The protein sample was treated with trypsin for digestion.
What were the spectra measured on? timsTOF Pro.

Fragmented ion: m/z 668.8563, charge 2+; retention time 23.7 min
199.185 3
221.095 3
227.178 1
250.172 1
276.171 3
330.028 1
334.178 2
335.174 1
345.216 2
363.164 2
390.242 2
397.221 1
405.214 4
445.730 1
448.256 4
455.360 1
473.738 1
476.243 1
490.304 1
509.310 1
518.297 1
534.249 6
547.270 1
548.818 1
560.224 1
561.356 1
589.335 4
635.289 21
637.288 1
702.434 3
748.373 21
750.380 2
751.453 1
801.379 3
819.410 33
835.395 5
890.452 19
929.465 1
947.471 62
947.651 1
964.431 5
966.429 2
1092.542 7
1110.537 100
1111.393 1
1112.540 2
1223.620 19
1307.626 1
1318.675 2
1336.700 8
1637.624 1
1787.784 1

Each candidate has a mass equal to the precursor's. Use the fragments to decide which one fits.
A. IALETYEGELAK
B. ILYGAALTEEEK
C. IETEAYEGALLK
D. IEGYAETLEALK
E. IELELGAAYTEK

ILYGAALTEEEK (B).

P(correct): 99%
Peak identities:
mz,ion
534.249,y(4)+
635.289,y(5)+
748.373,y(6)+
819.410,y(7)+
890.452,y(8)+
445.730,y(8)++
947.471,y(9)+
1110.537,y(10)+
1223.620,y(11)+
227.178,b(2)+
390.242,b(3)+
518.297,b(5)+
589.335,b(6)+
929.465,y(9)-H2O+
1092.542,y(10)-H2O+
490.304,a(5)+
1336.700,parent+
221.095,internal-YG
334.178,internal-LYG
405.214,internal-LYGA